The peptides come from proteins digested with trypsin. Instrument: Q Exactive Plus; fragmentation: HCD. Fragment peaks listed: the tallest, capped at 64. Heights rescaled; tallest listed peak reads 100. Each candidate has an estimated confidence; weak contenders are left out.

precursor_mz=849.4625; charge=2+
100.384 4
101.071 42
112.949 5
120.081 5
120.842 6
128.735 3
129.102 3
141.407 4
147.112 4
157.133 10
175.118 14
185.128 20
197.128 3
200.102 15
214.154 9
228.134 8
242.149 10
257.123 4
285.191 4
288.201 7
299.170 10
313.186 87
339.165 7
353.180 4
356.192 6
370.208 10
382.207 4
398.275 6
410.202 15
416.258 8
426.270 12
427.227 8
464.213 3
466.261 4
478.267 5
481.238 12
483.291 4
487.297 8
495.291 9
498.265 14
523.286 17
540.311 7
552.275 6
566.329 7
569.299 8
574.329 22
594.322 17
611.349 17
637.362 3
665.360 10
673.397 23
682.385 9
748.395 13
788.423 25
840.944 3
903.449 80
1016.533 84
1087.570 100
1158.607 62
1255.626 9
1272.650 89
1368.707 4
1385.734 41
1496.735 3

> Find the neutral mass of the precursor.
It is 1696.910 Da, since (m/z − 1.00728) × 2 gives that value.

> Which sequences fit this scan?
{"IAQLNAAIDDVSAQLR": 0.99}

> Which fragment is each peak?
175.12 (y(1)), 288.20 (y(2)), 416.26 (y(3)), 487.30 (y(4)), 574.33 (y(5)), 673.40 (y(6)), 788.42 (y(7)), 903.45 (y(8)), 1016.53 (y(9)), 1087.57 (y(10)), 1158.61 (y(11)), 1272.65 (y(12)), 1385.73 (y(13)), 185.13 (b(2)), 313.19 (b(3)), 426.27 (b(4)), 540.31 (b(5)), 611.35 (b(6)), 682.39 (b(7)), 1255.63 (y(12)-NH3), 1368.71 (y(13)-NH3), 748.40 (y(14)-H2O(2+)), 523.29 (b(5)-NH3), 594.32 (b(6)-NH3), 665.36 (b(7)-NH3), 157.13 (a(2)), 285.19 (a(3)), 398.28 (a(4)), 840.94 (precursor-NH3(2+)), 200.10 (int(AQ)), 214.15 (int(QL-CO)), 228.13 (int(LN)), 242.15 (int(QL)), 257.12 (int(NAA)), 299.17 (int(LNA)), 356.19 (int(QLN)), 370.21 (int(LNAA)), 427.23 (int(AQLN)), 101.07 (immonium Q)